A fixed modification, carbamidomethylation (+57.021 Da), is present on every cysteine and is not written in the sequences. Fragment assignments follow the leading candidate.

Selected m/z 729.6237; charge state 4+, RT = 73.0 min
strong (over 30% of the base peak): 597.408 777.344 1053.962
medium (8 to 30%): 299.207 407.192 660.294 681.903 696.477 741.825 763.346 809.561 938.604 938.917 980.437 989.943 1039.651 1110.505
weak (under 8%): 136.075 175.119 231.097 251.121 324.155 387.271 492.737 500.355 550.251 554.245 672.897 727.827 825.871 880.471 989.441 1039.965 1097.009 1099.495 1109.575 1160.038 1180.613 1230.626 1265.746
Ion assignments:
y1 +R 175.119
y3 +VL 387.271
y4 +L 500.355
y5 +P 597.408
y5(2+) 299.207
y6 +V 696.477
y7 +I 809.561
y8 +E 938.604
y9 +T 1039.651
y11 +PE 1265.746
y12(2+) +P 681.903
b8(2+) 492.737
b9 +D 1099.495
b9(2+) 550.251
b11(2+) +YG 660.294
b12(2+) +Y 741.825
b13(2+) +A 777.344
b14(2+) +P 825.871
b16(2+) +PE 938.917
b17(2+) +T 989.441
b18(2+) +E 1053.962
b19(2+) +I 1110.505
b20(2+) +V 1160.038
y12-H2O(2+) 672.897
b17-H2O(2+) 980.437
internal-ET 231.097
internal-PPE 324.155
internal-PPETE 554.245
imm(Y) 136.075
b17(2+) isotope 989.943
Proposed sequence: RRGELPCDDYGYAPPETEIVPLVLR [99%]
Mods: only the fixed ones | Precursor mass error: +0.3 ppm | Explained intensity: 89% | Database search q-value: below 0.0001 | Precursor neutral mass: 2914.466 Da | Order not shown by the fragments: R1-D8, Y10-G11, P15-E16, V23-L24

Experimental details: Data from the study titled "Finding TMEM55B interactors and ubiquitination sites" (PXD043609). Biological source: Homo sapiens. Sample conditions: strain: U2OS; material: cells; genotype: overexpression of TMEM55B-GFP; extract: GFP immunoprecipitation, gel bands. Cleaved with trypsin. Peptides were fragmented with HCD and the spectra were recorded on Orbitrap Fusion Lumos.